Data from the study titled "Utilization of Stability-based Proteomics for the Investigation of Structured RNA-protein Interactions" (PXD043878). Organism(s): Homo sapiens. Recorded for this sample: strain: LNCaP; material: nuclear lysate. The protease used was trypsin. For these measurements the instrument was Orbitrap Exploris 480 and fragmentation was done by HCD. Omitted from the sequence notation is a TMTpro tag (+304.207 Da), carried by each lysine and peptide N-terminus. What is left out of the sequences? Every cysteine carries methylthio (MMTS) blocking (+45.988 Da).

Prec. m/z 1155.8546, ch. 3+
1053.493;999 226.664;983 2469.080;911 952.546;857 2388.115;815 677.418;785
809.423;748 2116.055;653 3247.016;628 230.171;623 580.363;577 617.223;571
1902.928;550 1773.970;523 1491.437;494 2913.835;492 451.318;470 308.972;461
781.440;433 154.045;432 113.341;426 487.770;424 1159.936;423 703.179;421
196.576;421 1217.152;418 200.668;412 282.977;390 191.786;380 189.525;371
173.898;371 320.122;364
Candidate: EMLMEDVGSEEEQEEEDEAPFQEK
How sure: 0.60
Observed mass: 3464.542 Da
Peak annotations:
  451.318 y1
  580.363 y2
  952.546 y5
  809.423 b4
  1053.493 b6